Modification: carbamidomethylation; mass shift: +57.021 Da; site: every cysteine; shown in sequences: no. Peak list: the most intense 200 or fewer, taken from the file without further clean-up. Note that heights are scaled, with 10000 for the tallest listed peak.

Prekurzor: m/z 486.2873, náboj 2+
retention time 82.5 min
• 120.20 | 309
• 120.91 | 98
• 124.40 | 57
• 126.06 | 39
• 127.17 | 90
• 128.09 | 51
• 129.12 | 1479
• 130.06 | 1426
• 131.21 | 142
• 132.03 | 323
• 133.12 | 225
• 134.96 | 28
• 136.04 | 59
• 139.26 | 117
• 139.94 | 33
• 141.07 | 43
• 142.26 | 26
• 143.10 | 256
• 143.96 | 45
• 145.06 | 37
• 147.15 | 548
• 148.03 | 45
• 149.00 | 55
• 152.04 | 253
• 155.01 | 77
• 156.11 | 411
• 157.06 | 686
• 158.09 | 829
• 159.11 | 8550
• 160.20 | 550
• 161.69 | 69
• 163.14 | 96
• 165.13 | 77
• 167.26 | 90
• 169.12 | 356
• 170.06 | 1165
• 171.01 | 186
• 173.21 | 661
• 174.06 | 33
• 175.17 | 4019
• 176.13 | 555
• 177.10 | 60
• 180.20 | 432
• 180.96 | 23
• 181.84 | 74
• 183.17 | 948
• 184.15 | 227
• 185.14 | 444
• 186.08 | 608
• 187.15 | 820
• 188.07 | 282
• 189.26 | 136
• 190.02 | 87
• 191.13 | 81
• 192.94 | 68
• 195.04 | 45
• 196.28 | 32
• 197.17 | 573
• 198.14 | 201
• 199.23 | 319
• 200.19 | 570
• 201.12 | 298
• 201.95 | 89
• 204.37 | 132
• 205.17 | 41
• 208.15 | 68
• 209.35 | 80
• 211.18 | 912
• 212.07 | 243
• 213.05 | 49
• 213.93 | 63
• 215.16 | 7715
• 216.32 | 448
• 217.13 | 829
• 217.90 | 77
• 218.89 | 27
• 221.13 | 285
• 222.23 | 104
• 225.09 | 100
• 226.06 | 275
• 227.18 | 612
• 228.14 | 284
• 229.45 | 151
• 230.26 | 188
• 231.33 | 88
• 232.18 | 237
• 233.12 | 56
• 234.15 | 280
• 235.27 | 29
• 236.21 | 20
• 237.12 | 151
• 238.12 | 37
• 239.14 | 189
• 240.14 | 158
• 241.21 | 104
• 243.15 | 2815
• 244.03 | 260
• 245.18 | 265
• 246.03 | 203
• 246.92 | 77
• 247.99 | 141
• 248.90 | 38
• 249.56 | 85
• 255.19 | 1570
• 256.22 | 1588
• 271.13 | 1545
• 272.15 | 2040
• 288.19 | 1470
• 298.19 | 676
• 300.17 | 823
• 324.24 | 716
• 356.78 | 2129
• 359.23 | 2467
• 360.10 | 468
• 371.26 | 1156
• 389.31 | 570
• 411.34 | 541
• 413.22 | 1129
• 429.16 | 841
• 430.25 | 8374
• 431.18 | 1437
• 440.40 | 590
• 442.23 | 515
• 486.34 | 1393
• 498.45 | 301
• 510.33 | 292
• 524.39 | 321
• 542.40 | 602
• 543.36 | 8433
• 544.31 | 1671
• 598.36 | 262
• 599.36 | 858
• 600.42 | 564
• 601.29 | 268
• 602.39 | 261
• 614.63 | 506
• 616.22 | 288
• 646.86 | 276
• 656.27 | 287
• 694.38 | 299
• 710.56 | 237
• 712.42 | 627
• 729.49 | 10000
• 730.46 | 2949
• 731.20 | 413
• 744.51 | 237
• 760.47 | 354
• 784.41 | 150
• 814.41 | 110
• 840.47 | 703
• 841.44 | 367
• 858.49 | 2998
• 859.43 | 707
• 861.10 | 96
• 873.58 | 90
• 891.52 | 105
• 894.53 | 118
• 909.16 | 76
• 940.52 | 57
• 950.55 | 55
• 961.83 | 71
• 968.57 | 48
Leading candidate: LEWLAALR [99%]
Formula: C46H74N12O11; Calculated mass: 970.5600 Da; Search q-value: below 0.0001; Protein's organism: Mycolicibacterium smegmatis; Neutral mass: 970.560 Da; Residues the ladder does not order: none
What each peak is: 158.09 (y1-NH3), 159.11 (imm W), 175.17 (y1), 215.16 (a2), 243.15 (b2), 271.13 (y2-NH3), 272.15 (y5²⁺), 288.19 (y2), 359.23 (y3), 360.10 (y3+i), 413.22 (y4-NH3), 429.16 (b3), 430.25 (y4), 431.18 (y4+i), 524.39 (b4-H2O), 542.40 (b4), 543.36 (y5), 544.31 (y5+i), 712.42 (y6-NH3), 729.49 (y6), 730.46 (y6+i), 840.47 (y7-H2O), 858.49 (y7), 859.43 (y7+i)

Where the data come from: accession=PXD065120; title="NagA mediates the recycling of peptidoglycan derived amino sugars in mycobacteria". The origin of the sample is Mycolicibacterium smegmatis. Enzyme used for proteolysis: trypsin. The spectra were recorded on Orbitrap Fusion. MS2 resolution: low (0.5 m/z tolerance).